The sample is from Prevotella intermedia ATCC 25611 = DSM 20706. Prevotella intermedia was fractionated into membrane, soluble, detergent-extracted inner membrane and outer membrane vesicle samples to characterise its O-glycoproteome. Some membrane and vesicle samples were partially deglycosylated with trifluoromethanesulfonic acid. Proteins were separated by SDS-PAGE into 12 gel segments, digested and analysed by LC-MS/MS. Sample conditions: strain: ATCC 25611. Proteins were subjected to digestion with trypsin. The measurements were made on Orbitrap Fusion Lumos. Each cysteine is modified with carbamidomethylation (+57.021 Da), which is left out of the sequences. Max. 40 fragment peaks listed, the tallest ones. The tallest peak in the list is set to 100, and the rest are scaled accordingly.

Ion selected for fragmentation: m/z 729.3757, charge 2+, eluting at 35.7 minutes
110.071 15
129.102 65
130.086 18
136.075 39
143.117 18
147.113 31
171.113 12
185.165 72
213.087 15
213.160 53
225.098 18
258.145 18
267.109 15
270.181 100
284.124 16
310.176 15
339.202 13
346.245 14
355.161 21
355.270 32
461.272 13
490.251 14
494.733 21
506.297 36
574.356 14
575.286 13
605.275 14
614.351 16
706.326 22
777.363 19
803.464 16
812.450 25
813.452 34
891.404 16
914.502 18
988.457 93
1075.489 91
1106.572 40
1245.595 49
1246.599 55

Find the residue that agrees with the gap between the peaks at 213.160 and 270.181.
The gap is 57.021, which matches glycine (G), residue mass 57.021.

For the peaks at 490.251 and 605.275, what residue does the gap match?
Between the peaks lies a gap of 115.024, matching aspartate (D), for which the residue mass is 115.027.

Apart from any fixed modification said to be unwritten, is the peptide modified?
No, none to report.

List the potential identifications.
VLGISPNATDDEVK
Estimated confidence: very strong
Alternative assignments: none in contention

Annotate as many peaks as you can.
y1-H2O+ = 129.102, y1-NH3+ = 130.086, int LG-CO = 143.117, y1+ = 147.113, int LG = 171.113, a2+ = 185.165, b2+ = 213.160, int GIS = 258.145, b3+ = 270.181, y4+ = 490.251, y9++ = 494.733, y5+ = 605.275, y6+ = 706.326, y7+ = 777.363, y8+ = 891.404, y9+ = 988.457, y10+ = 1075.489, y12+ = 1245.595, y12+ isotope = 1246.599

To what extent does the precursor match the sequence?
Since the calculated m/z is 729.3777, the error works out to -2.8 ppm.

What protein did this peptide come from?
Molecular chaperone DjlA (CTM62_03310, A0A2D3L5K4), residues 216 to 229 (other genes whose proteins hold it: 8).